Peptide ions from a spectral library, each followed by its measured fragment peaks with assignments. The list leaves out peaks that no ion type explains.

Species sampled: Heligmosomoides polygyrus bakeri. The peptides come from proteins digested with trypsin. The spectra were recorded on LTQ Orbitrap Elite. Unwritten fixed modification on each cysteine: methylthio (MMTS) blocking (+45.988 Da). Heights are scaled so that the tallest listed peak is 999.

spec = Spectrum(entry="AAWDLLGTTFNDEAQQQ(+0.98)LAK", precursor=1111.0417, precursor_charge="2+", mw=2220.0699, peaks={147.1124: (79, "y1"), 159.0913: (329, "W immonium"), 218.1499: (161, "y2"), 302.1137: (364, "internal WD"), 329.1613: (104, "b3"), 331.2343: (138, "y3"), 371.1923: (267, "internal QQ(+0.98)L"), 373.1521: (182, "internal AWD"), 415.2000: (180, "internal WDL"), 444.1883: (727, "b4"), 460.2778: (101, "y4"), 486.2345: (137, "internal AWDL"), 529.2785: (373, "a5"), 539.2640: (96, "b5-H2O"), 557.2728: (668, "b5"), 588.3380: (128, "y5"), 642.3605: (152, "a6"), 670.3575: (299, "b6"), 716.3986: (127, "y6"), 727.3797: (116, "b7"), 787.4328: (135, "y7"), 810.4162: (67, "b8-H2O"), 828.4273: (81, "b8"), 911.4664: (65, "b9-H2O"), 916.4772: (125, "y8"), 1031.5018: (148, "y9"), 1102.0387: (109, "precursor-H2O++"), 1145.5441: (261, "y10"), 1292.6136: (323, "y11"), 1393.6610: (403, "y12"), 1494.7079: (264, "y13"), 1533.7170: (181, "y14-H2O"), 1551.7296: (999, "y14"), 1664.8140: (298, "y15")})
Posterior probability: 95%

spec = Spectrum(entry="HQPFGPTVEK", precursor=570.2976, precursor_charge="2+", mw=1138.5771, peaks={110.0704: (306, "H immonium"), 130.0852: (43, "y1-NH3"), 147.1122: (132, "y1"), 249.0980: (335, "b2-NH3"), 258.1449: (78, "y2-H2O"), 266.1245: (849, "b2"), 276.1552: (81, "y2"), 492.7622: (137, "y9-H2O++"), 573.3248: (63, "y5"), 599.3198: (53, "internal PFGPTV"), 630.3474: (129, "y6"), 747.3619: (32, "b7-H2O"), 765.3719: (39, "b7"), 777.4161: (58, "y7"), 856.4560: (40, "y8-H2O"), 864.4404: (41, "b8"), 874.4676: (999, "y8"), 985.5026: (67, "y9-NH3"), 993.4810: (33, "b9")})
Posterior probability: 99%

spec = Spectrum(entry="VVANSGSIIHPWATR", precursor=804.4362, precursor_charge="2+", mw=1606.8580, peaks={171.1476: (352, "a2"), 175.1184: (60, "y1"), 199.1436: (376, "b2"), 270.1810: (139, "b3"), 273.1188: (39, "internal ANS"), 276.1666: (51, "y2"), 347.2027: (93, "y3"), 471.2558: (57, "b5"), 533.2844: (54, "y4"), 569.3115: (71, "y10++"), 612.8271: (137, "y11++"), 615.3075: (39, "b7"), 630.3358: (999, "y5"), 661.3391: (44, "y12-NH3++"), 669.8498: (298, "y12++"), 696.3594: (115, "y13-H2O++"), 705.3682: (800, "y13++"), 710.3787: (88, "b8-H2O"), 728.3946: (63, "b8"), 746.3940: (40, "y14-NH3++"), 754.9027: (204, "y14++"), 767.3950: (609, "y6"), 795.9261: (336, "precursor-NH3++"), 824.4548: (40, "b9-NH3"), 841.4781: (72, "b9"), 880.4791: (364, "y7"), 950.5426: (59, "a10"), 978.5367: (243, "b10"), 993.5627: (144, "y8"), 1080.5940: (129, "y9"), 1137.6160: (282, "y10"), 1224.6482: (241, "y11"), 1338.6903: (168, "y12"), 1392.6997: (40, "y13-NH3"), 1409.7283: (253, "y13")})
Posterior probability: 99%